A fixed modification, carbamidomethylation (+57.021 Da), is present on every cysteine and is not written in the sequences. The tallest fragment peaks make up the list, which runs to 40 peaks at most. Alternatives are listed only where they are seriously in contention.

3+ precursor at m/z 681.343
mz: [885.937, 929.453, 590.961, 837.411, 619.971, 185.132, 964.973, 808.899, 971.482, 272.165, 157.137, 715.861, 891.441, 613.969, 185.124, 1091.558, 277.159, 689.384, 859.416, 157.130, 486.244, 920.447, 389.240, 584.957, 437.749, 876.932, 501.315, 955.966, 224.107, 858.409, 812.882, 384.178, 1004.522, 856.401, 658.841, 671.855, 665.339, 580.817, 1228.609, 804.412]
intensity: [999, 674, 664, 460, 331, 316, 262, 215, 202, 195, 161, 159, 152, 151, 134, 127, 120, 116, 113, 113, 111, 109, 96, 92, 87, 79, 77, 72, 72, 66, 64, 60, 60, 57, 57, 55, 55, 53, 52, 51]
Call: LASPGWTTHSISDGKDLEK
Probability correct: 99%
Alternatives: none
Molecular formula: C89H140N24O31; Monoisotopic mass: 2041.0116 Da; Bonds covered: 14 of 18; Source protein: Prostaglandin reductase 1 (PTGR1, Q14914); Residues: 86-104; Observed mass: 2041.007 Da; Residues whose order the peaks leave open: G14-D16, L17-K19
Ions assigned: 885.937 y16²⁺; 929.453 y17²⁺; 590.961 y16³⁺; 837.411 y15²⁺; 619.971 y17³⁺; 964.973 y18²⁺; 808.899 y14²⁺; 715.861 y13²⁺; 891.441 y8; 1091.558 y10; 689.384 y6; 920.447 y17-H2O²⁺; 389.240 y3; 876.932 y16-H2O²⁺; 955.966 y18-H2O²⁺; 1004.522 y9; 665.339 y12²⁺; 1228.609 y11; 804.412 y7

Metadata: Sample source (organism): Homo sapiens. Conditions of this sample: clinical group: histologically normal; time: fetal; material: liver; extract: basic reversed-phase peptide fractionation; method: basic reversed-phase fractionation, LTQ Orbitrap Elite; fraction: 13. Frag. method: HCD.